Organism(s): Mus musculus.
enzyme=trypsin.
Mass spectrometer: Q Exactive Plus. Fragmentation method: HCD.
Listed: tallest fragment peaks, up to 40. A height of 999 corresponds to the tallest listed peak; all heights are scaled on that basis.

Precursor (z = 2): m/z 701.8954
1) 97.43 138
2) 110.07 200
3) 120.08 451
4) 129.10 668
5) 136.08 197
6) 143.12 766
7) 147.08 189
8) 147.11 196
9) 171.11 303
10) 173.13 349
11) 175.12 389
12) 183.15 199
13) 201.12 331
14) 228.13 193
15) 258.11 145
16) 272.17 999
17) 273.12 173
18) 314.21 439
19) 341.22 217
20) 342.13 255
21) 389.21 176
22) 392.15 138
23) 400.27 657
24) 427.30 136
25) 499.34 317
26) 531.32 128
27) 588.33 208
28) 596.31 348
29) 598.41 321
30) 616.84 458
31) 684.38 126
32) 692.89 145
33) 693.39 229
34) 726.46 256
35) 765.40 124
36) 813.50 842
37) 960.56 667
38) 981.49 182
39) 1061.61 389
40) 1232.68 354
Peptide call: GIGNTFSQVVKPR
Confidence: 0.99
Calculated monoisotopic mass: 1401.7728 Da; Precursor error: +2.4 ppm; Cleavages seen: 11 of 12; From protein: G-patch domain and KOW motifs-containing protein (Gpkow, Q56A08); Location: 182-194; Protein's organism: Mus musculus; Residues whose order the peaks leave open: G1-I2
Assignments:
1) 97.43 138 <none>
2) 110.07 200 <none>
3) 120.08 451 <imm(F)>
4) 129.10 668 <none>
5) 136.08 197 <none>
6) 143.12 766 <a2+>
7) 147.08 189 <none>
8) 147.11 196 <none>
9) 171.11 303 <b2+>
10) 173.13 349 <none>
11) 175.12 389 <y1+>
12) 183.15 199 <none>
13) 201.12 331 <none>
14) 228.13 193 <b3+>
15) 258.11 145 <none>
16) 272.17 999 <y2+>
17) 273.12 173 <internal GNT>
18) 314.21 439 <none>
19) 341.22 217 <none>
20) 342.13 255 <none>
21) 389.21 176 <none>
22) 392.15 138 <none>
23) 400.27 657 <y3+>
24) 427.30 136 <none>
25) 499.34 317 <y4+>
26) 531.32 128 <y9++>
27) 588.33 208 <y10++>
28) 596.31 348 <none>
29) 598.41 321 <y5+>
30) 616.84 458 <y11++>
31) 684.38 126 <none>
32) 692.89 145 <prec-H2O++>
33) 693.39 229 <prec-NH3++>
34) 726.46 256 <y6+>
35) 765.40 124 <none>
36) 813.50 842 <y7+>
37) 960.56 667 <y8+>
38) 981.49 182 <none>
39) 1061.61 389 <y9+>
40) 1232.68 354 <y11+>